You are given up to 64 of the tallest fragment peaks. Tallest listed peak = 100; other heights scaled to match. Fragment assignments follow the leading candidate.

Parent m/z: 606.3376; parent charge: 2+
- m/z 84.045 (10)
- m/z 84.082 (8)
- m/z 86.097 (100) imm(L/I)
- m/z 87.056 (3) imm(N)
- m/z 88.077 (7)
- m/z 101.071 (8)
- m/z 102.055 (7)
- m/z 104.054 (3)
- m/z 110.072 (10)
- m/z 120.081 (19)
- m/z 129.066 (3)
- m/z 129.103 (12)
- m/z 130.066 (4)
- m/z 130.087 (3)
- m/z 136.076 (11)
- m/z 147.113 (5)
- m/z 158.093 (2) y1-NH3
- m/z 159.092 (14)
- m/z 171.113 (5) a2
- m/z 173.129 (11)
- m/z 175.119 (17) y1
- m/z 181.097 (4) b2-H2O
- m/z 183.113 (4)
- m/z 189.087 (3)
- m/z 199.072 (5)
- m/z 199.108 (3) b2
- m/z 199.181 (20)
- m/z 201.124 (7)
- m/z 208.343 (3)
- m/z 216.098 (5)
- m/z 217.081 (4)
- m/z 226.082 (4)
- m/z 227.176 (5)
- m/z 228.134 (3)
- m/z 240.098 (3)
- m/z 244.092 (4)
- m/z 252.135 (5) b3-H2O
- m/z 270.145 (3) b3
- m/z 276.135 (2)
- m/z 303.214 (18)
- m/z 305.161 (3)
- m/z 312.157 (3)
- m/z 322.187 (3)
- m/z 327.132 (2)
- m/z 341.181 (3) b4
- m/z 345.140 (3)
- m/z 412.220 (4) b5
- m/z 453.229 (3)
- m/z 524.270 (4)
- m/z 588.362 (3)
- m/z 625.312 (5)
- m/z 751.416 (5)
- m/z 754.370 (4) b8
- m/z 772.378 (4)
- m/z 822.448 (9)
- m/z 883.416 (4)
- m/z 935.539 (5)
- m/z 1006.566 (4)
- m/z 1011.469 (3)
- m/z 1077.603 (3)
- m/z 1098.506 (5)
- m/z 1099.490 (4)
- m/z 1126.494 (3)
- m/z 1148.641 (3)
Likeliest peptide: TPAAALDNLVAR
Confidence in the match: moderate, 75%
Runners-up: another sequence or form (very weak, 25%)

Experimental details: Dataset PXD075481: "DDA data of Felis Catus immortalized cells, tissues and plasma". Sample species: Felis catus. Recorded for this sample: material: brain tissue; health: healthy. Protein digestion was performed with trypsin. MS/MS on Q Exactive HF, fragmentation by HCD.